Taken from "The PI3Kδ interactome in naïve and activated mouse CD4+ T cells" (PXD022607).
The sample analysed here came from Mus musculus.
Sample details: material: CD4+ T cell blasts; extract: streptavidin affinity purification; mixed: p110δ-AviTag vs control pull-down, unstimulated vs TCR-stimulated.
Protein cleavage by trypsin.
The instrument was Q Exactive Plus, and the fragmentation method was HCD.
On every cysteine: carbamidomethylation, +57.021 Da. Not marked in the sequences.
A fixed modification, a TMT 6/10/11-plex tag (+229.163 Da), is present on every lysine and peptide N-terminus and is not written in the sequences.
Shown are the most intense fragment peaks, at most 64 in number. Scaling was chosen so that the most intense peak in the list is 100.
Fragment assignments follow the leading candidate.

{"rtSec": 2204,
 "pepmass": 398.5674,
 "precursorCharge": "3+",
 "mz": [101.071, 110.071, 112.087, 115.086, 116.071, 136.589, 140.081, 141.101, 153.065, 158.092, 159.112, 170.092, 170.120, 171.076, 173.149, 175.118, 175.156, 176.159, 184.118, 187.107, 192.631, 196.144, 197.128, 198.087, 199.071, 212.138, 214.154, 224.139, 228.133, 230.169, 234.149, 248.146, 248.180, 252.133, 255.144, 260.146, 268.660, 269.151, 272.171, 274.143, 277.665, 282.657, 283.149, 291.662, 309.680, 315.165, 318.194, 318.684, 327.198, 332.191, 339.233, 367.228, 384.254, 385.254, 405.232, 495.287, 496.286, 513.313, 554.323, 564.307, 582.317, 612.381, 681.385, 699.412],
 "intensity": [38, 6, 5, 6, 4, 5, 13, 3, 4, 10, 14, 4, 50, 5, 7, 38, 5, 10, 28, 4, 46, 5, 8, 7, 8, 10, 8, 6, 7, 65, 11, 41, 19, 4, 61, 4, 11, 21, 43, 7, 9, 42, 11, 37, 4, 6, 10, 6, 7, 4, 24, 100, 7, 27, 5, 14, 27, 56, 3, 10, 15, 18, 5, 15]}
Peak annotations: immonium Q (101.071) | immonium H (110.071) | immonium R-NH3 (112.087) | y2²⁺ (136.589) | y1-NH3 (158.092) | internal SV-CO (159.112) | y1 (175.118) | b1²⁺ (184.118) | internal SV (187.107) | internal VQ (228.133) | cleaved tag (230.169) | b2²⁺ (248.146) | y2-NH3 (255.144) | y2 (272.171) | b3-H2O²⁺ (282.657) | b3-NH3²⁺ (283.149) | b3²⁺ (291.662) | internal QSV (315.165) | b4-H2O²⁺ (332.191) | a1 (339.233) | b1 (367.228) | y3 (385.254) | b2 (495.287) | y4-NH3 (496.286) | y4 (513.313) | a3 (554.323) | b3-H2O (564.307) | b3 (582.317) | y5 (612.381) | b4 (681.385) | y6 (699.412)
Leading candidate: HQSVQLPR
Certainty: 99%
Modifications: only the fixed ones
Chemical formula: C49[13C]4H89N16[15N]O14
Calculated mass: 1192.6879 Da
Share of listed intensity explained: 70%
Bonds covered: 7 of 7
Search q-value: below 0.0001
Protein match: Polypyrimidine tract-binding protein 1 (Ptbp1, P17225)
Taxon: Mus musculus
Precursor neutral mass: 1192.680 Da
Order not fixed by the main ion series: none